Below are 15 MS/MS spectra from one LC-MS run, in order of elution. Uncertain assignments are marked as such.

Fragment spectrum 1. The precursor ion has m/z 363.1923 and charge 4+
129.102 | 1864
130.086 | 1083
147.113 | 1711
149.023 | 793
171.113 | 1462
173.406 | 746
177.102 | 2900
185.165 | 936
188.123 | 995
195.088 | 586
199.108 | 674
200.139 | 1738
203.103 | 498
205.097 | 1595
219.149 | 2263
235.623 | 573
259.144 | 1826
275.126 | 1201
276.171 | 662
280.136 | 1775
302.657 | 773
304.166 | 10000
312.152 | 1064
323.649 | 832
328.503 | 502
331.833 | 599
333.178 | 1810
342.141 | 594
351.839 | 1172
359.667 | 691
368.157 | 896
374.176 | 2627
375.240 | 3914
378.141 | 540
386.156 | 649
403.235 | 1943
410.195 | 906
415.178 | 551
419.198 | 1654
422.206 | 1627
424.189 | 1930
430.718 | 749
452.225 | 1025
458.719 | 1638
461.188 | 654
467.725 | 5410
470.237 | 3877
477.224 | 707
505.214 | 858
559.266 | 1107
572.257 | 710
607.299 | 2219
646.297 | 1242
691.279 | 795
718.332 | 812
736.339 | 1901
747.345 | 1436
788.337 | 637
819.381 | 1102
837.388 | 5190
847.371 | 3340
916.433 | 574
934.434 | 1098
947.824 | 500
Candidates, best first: {"VGFVLPTEHHGEK": "99%"}
Monoisotopic mass: 1448.7412 Da | Error: -0.8 ppm | Bonds covered: 9 of 12 | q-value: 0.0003 | Neutral mass: 1448.740 Da | Residues whose order the peaks leave open: V1-F3, G11-E12
Annotation: a2 at 129.102, y1-NH3 at 130.086, y1 at 147.113, int. PT-CO at 171.113, int. GF-CO at 177.102, int. HG at 195.088, int. PT at 199.108, y5+++ at 203.103, int. GF at 205.097, y4++ at 235.623, int. HH at 275.126, a3 at 276.171, b3 at 304.166, y8+++ at 312.152, y3 at 333.178, y6-H2O++ at 359.667, int. TEH at 368.157, a4 at 375.240, b4 at 403.235, y7-H2O++ at 410.195, y7++ at 419.198, y4-H2O at 452.225, y8-H2O++ at 458.719, int. EHHG at 461.188, y8++ at 467.725, y4 at 470.237, int. TEHH at 505.214, y5 at 607.299, y6-H2O at 718.332, y6 at 736.339, y7-H2O at 819.381, y7 at 837.388, y8-H2O at 916.433, y8 at 934.434

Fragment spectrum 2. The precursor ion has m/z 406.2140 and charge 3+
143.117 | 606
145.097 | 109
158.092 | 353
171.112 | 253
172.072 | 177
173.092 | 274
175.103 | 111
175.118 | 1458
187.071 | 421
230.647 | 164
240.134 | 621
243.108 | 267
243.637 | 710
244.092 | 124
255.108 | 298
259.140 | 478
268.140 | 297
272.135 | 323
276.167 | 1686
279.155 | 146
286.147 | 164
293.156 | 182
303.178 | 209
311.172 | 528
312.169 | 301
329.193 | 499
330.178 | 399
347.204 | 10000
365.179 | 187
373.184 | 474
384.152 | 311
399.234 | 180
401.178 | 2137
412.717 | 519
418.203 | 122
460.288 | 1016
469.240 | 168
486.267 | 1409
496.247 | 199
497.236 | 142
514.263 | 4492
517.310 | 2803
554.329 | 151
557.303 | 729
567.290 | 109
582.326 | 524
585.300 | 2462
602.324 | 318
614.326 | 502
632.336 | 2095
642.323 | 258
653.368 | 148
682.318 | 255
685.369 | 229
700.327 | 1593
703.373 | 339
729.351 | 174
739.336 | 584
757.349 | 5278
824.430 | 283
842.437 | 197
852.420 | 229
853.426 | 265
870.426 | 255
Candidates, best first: {"DREIAN[+0.9840]GLATR": "99%"}
Monoisotopic mass: 1215.6208 Da | Error: -0.5 ppm | Bonds covered: 9 of 10 | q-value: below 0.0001 | Neutral mass: 1215.620 Da | Residues whose order the peaks leave open: D1-R2
Annotation: int. GL-CO at 143.117, int. AT-CO at 145.097, y1-NH3 at 158.092, int. GL at 171.112, int. AT at 173.092, y1 at 175.118, int. AN[+0.9840] at 187.071, y4++ at 230.647, int. AN[+0.9840]G at 244.092, b2-NH3 at 255.108, y2-NH3 at 259.140, b2 at 272.135, y2 at 276.167, b5++ at 293.156, y3-H2O at 329.193, y3-NH3 at 330.178, y3 at 347.204, a3 at 373.184, b3-NH3 at 384.152, int. REI at 399.234, b3 at 401.178, y4 at 460.288, a4 at 486.267, b4-H2O at 496.247, b4-NH3 at 497.236, b4 at 514.263, y5 at 517.310, a5 at 557.303, b5-H2O at 567.290, b5 at 585.300, y6-H2O at 614.326, y6 at 632.336, b6-H2O at 682.318, y7-H2O at 685.369, b6 at 700.327, y7 at 703.373, a7 at 729.351, b7-H2O at 739.336, b7 at 757.349, a8 at 842.437, b8-H2O at 852.420, b8 at 870.426

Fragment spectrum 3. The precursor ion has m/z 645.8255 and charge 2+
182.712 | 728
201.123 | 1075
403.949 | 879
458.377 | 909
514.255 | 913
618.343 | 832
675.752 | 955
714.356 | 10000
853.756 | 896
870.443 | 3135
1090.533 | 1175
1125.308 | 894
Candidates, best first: {"SLGYGVPAENQR": "85%", "none of these": "15%"}
Monoisotopic mass: 1289.6364 Da | Error: +0.0 ppm | Bonds covered: 3 of 11 | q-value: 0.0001 | Neutral mass: 1289.636 Da | Residues whose order the peaks leave open: S1-L2, G3-Y4, G5-V6, P7-R12
Annotation: b2 at 201.123, y6 at 714.356, y8 at 870.443, y10 at 1090.533

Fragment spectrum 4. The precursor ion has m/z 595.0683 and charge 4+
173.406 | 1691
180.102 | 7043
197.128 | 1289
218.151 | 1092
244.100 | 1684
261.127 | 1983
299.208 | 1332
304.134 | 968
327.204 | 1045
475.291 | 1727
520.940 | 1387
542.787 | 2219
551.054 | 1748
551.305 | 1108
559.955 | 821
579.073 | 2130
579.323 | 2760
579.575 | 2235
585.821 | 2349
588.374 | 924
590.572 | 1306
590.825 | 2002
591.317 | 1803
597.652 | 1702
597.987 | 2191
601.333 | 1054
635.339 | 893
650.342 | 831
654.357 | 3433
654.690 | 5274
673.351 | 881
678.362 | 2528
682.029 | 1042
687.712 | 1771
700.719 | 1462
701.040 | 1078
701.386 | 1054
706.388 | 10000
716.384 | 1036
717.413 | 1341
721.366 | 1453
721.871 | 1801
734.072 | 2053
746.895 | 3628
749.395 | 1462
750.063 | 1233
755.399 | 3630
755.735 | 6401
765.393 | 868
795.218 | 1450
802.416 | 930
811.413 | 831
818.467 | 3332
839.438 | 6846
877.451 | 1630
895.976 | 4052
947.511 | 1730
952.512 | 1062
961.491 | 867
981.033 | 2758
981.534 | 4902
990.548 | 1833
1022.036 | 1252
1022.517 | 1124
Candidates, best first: {"IM[+15.9949]GVGLLGQHGTIHETEIASVAK": "99%"}
Monoisotopic mass: 2376.2471 Da | Error: -1.3 ppm | Bonds covered: 15 of 22 | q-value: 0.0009 | Neutral mass: 2376.244 Da | Residues whose order the peaks leave open: G3-V4, G8-Q9, G11-I13, A19-V21, A22-K23
Annotation: b2-CH4SO at 197.128, y2 at 218.151, b2 at 261.127, y3-H2O at 299.208, int. M[+15.9949]GV at 304.134, int. GVGL at 327.204, y5 at 475.291, y10++ at 542.787, y16+++ at 559.955, p-CH4SO++++ at 579.073, p-CH4SO++++ 13C at 579.323, p-CH4SO++++ 13C2 at 579.575, y6 at 588.374, p-H2O++++ at 590.572, y11-NH3++ at 590.825, y17+++ at 597.652, y17+++ 13C at 597.987, y18+++ at 635.339, y19+++ at 654.357, y19+++ 13C at 654.690, y13++ at 678.362, y21+++ at 706.388, y7 at 717.413, y14++ at 746.895, y22+++ at 755.399, y22+++ 13C at 755.735, y15-NH3++ at 802.416, y8 at 818.467, y16++ at 839.438, y17++ at 895.976, y9 at 947.511, y18++ at 952.512, y19++ at 981.033, y19++ 13C at 981.534, b20-H2O++ at 1022.036, b20-NH3++ at 1022.517

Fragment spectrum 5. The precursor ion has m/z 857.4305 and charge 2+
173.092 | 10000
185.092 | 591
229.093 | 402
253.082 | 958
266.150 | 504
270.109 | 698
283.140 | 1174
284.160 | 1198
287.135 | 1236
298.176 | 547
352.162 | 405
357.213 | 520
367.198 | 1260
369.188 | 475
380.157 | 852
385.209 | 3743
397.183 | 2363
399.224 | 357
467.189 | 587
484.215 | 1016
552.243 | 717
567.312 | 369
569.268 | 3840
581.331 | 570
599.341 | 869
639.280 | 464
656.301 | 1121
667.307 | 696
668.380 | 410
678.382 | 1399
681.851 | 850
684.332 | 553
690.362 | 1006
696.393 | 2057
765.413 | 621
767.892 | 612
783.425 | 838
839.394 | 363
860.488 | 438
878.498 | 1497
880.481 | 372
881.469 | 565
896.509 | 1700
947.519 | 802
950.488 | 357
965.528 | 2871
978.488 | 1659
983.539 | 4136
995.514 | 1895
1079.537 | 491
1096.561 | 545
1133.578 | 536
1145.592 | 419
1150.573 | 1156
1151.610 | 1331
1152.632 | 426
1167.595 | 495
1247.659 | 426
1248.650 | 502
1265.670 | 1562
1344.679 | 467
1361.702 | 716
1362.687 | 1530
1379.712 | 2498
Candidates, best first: unassigned
Neutral mass: 1712.846 Da

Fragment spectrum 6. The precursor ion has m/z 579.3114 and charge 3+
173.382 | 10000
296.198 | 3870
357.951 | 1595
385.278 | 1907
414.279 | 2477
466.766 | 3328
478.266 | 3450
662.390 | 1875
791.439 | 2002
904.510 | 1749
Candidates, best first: {"ASEILSETLELAPYAK at M+1": "90%"}
Monoisotopic mass: 1733.9087 Da | Bonds covered: 4 of 15 | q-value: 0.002 | Neutral mass: 1734.912 Da (M+1 peak) | Residues whose order the peaks leave open: A1-T8, L11-A12, P13-K16
Annotation: y4 at 478.266, y6 at 662.390, y7 at 791.439, y8 at 904.510

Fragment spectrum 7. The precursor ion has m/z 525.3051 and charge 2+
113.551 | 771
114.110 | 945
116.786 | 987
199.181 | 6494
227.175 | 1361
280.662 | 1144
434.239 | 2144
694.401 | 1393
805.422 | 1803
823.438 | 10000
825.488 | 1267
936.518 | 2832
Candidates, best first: {"IIEFLTWK": "99%"}
Monoisotopic mass: 1048.5957 Da | Error: -0.1 ppm | Bonds covered: 3 of 7 | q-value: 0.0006 | Neutral mass: 1048.596 Da | Residues whose order the peaks leave open: E3-L5, T6-K8
Annotation: a2 at 199.181, b2 at 227.175, y3 at 434.239, y6-H2O at 805.422, y6 at 823.438, y7 at 936.518

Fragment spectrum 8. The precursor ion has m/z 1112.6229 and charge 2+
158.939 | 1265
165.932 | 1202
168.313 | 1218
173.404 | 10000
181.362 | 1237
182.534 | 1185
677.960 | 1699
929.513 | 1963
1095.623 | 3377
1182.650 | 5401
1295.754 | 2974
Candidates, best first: {"VLMLSASNIISPATGRPITVPS": "60%", "none of these": "40%"}
Neutral mass: 2223.231 Da
Annotation: b9 at 929.513, y11 at 1095.623, y12 at 1182.650, y13 at 1295.754

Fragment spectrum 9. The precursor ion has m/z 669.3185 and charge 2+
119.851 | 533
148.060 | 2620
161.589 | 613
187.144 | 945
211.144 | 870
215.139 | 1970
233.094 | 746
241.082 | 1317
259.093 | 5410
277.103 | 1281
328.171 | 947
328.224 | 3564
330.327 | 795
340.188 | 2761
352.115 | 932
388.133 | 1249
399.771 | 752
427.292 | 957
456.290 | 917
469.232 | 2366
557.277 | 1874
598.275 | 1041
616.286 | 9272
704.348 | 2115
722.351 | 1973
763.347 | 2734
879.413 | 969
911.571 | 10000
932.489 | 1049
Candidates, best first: {"MTLASAFPLEEE": "99%"}
Monoisotopic mass: 1336.6221 Da | Error: +0.3 ppm | Bonds covered: 6 of 11 | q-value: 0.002 | Neutral mass: 1336.622 Da | Residues whose order the peaks leave open: M1-T2, L3-A6, P8-L9
Annotation: y1 at 148.060, int. TL-CO at 187.144, int. PL at 211.144, int. TL at 215.139, b2 at 233.094, y2-H2O at 259.093, y2 at 277.103, b3-H2O at 328.171, int. PLE at 340.188, y3-H2O at 388.133, int. PLEE at 469.232, b6-H2O at 557.277, y5-H2O at 598.275, y5 at 616.286, b7-H2O at 704.348, b7 at 722.351, y6 at 763.347, b9 at 932.489

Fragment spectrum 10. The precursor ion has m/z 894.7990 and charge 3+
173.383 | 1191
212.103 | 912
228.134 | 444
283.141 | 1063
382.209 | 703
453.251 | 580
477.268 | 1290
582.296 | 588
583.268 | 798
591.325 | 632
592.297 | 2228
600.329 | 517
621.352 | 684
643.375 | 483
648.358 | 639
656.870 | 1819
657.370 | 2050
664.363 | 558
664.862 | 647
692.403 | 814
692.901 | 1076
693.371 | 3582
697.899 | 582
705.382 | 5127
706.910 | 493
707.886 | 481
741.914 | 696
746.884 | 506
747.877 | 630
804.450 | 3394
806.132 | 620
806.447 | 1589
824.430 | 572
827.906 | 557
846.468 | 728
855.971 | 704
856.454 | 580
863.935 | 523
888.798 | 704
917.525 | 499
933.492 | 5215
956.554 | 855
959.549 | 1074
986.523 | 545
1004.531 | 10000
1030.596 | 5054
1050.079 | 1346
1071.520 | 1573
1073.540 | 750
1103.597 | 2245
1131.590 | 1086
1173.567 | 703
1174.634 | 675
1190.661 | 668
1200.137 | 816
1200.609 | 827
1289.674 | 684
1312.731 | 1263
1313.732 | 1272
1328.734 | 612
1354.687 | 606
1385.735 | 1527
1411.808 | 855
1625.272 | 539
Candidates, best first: {"NPAHYPLAVEYVHYAGEGVVAVVAR at M+1": "80%", "none of these": "20%"}
Neutral mass: 2681.375 Da (M+1 peak)
Annotation: b2 at 212.103, b3 at 283.141, b5 at 583.268, y13++ at 664.363, y13++ 13C at 664.862, y14-NH3++ at 705.382, b14++ at 827.906, y24+++ at 856.454, p-NH3+++ at 888.798, y10 at 956.554, y20++ at 1050.079, y21++ at 1131.590, y12 at 1190.661, y22++ at 1200.137, b12 at 1354.687

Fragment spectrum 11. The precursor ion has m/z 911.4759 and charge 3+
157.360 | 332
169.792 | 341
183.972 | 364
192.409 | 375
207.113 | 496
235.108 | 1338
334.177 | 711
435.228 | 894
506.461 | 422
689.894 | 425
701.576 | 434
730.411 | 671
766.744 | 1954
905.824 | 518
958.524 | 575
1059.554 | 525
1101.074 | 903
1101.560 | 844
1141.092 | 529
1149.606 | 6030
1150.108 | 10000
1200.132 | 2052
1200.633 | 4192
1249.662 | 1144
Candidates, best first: {"YAVTPPSFRPDVTTEIEVIEEIAR": "90%"}
Monoisotopic mass: 2731.4069 Da | Error: -0.4 ppm | Bonds covered: 6 of 23 | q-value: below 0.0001 | Neutral mass: 2731.406 Da | Residues whose order the peaks leave open: Y1-A2, P6-I16, E17-V18, I19-R24
Annotation: a2 at 207.113, b2 at 235.108, b3 at 334.177, b4 at 435.228, y6 at 730.411, y8 at 958.524, y19++ at 1101.074, y20-NH3++ at 1141.092, y20++ at 1149.606, y20++ 13C at 1150.108, y21++ at 1200.132, y21++ 13C at 1200.633, y22++ at 1249.662

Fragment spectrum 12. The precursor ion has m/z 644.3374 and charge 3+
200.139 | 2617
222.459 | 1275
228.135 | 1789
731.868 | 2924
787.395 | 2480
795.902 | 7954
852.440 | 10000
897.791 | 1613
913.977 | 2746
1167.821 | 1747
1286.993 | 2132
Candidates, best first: {"NLLQELAQ[+0.9840]LEGEFNRR": "30%", "NLLQELAQLEGEFN[+0.9840]RR": "25%", "none of these": "45%"}
Neutral mass: 1929.990 Da
Annotation, taking the likeliest candidate: a2 at 200.139, b2 at 228.135, y12++ at 731.868, y13-NH3++ at 787.395, y13++ at 795.902, y14++ at 852.440

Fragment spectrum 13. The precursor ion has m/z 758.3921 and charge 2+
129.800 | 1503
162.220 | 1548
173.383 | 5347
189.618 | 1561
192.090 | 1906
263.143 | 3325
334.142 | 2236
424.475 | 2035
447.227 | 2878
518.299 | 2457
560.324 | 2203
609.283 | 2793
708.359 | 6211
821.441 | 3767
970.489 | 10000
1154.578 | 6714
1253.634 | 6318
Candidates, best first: {"FGEIVPPEDVAVIM": "90%"}
Monoisotopic mass: 1514.7691 Da | Error: +0.4 ppm | Bonds covered: 5 of 13 | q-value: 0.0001 | Neutral mass: 1514.770 Da | Residues whose order the peaks leave open: F1-E3, P6-A11, I13-M14
Annotation: y2 at 263.143, b3 at 334.142, b4 at 447.227, y9 at 970.489, b11 at 1154.578, b12 at 1253.634

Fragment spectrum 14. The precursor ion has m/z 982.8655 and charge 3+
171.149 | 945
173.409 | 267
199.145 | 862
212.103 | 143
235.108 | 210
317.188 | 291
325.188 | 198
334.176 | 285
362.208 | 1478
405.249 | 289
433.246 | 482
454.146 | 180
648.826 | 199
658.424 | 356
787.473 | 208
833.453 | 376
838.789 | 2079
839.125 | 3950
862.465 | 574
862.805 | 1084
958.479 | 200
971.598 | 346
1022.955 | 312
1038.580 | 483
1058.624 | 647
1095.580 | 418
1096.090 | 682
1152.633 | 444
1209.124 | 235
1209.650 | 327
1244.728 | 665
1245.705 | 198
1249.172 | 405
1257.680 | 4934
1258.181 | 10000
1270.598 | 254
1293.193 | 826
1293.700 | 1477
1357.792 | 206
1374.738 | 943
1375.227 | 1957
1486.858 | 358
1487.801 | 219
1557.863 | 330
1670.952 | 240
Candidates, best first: {"VVYAPNLDQEFLAELSVSALEGVLNKK": "99%"}
Monoisotopic mass: 2945.5750 Da | Error: -0.1 ppm | Bonds covered: 13 of 26 | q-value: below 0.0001 | Neutral mass: 2945.575 Da | Residues whose order the peaks leave open: P5-L7, D8-F11, S16-V17, A19-L20, G22-K27
Annotation: a2 at 171.149, b2 at 199.145, int. PNL at 325.188, int. VYA at 334.176, b3 at 362.208, a4 at 405.249, b4 at 433.246, y6 at 658.424, y7 at 787.473, y24+++ at 862.465, y24+++ 13C at 862.805, y9 at 971.598, y10 at 1058.624, y20++ at 1095.580, y20++ 13C at 1096.090, y12 at 1244.728, y23-NH3++ at 1249.172, y23++ at 1257.680, y23++ 13C at 1258.181, y24++ at 1293.193, y24++ 13C at 1293.700, y13 at 1357.792, y25++ at 1374.738, y14 at 1486.858, y15 at 1557.863, y16 at 1670.952

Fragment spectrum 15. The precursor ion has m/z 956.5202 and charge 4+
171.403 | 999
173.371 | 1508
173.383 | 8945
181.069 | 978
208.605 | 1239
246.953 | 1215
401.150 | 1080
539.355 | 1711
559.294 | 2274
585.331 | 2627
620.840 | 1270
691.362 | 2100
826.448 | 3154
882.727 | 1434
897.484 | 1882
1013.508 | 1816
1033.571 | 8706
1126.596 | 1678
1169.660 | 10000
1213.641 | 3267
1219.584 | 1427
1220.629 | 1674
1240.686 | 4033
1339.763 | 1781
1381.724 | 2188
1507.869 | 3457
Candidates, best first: {"ALAAIVTEDELSPAYIVPTVFNPAVAPTIAQAVEAAAK at M+1": "90%"}
Monoisotopic mass: 3821.0503 Da | Bonds covered: 10 of 37 | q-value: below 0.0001 | Neutral mass: 3822.052 Da (M+1 peak) | Residues whose order the peaks leave open: A1-V6, T7-E10, P13-A14, Y15-V17, P18-N22, P23-A24, P27-K38
Annotation: b6 at 539.355, y12++ at 585.331, y13++ at 620.840, b10 at 1013.508, y21++ at 1033.571, b11 at 1126.596, y12 at 1169.660, b12 at 1213.641, y13 at 1240.686, y14 at 1339.763, b14 at 1381.724, y16 at 1507.869

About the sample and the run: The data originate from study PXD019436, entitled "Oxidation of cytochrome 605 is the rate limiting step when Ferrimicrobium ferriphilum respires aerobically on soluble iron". The sample under study is from Ferrimicrobium acidiphilum DSM 19497. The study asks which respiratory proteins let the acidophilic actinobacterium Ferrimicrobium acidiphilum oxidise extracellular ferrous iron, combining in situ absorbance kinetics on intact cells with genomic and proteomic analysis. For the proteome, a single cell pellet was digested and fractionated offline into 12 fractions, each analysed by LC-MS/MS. Conditions of this sample: strain: DSM 19497; material: cells. Protease: trypsin. The spectra come from Orbitrap Fusion, and fragmentation was by HCD.